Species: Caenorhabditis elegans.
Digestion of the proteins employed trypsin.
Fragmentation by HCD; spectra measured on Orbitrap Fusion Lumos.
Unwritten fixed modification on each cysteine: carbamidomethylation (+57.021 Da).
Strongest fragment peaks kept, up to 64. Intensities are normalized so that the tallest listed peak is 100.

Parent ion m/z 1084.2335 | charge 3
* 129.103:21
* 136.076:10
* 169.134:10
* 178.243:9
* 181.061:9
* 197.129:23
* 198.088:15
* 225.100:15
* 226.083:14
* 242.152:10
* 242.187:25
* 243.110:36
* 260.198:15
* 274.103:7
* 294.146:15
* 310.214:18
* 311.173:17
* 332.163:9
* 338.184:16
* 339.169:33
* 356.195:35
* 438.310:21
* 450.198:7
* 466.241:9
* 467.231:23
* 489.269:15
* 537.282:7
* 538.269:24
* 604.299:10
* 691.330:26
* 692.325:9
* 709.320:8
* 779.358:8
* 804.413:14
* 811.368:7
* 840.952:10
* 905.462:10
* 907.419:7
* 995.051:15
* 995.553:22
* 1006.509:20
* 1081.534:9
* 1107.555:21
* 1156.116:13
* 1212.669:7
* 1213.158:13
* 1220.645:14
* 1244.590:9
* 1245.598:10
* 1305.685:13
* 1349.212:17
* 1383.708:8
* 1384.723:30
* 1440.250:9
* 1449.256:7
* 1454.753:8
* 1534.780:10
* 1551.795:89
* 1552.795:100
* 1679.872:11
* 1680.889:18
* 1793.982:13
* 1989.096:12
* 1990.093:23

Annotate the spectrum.
y2: 260.198
y4: 489.269
y5: 604.299
y6: 691.330
y7: 804.413
y8: 905.462
y9: 1006.509
y10: 1107.555
y11: 1220.645
y12: 1383.708
y13: 1454.753
y14: 1551.795
y18: 1989.096
y18(2+): 995.051
b2: 243.110
b3: 356.195
b29(2+): 1552.795
y1-18: 129.103
y2-18: 242.187
y14-17: 1534.780
b2-18: 225.100
b2-17: 226.083
b3-18: 338.184
b3-17: 339.169
b4-18: 466.241
b4-17: 467.231
b5-18: 537.282
b5-17: 538.269
b8-17: 811.368
b11-18: 1081.534
b12-18: 1244.590
int(PV-28): 169.134
int(PV): 197.129
int(LQ): 242.152
int(SGE): 274.103
int(PVL): 310.214
int(PAY): 332.163
int(PVLK): 438.310
immonium Y: 136.076
y18(2+) iso1: 995.553
b12-18 iso1: 1245.598
y18 iso1: 1990.093

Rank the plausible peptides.
QNLQASGEITGYPVLKPAYLTTTLSDNDLK
Estimated probability: 99%

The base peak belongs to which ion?
m/z 1552.795 is due to b29(2+), that is, the first 29 residues (QNLQASGEITGYPVLKPAYLTTTLSDNDL), charge 2+.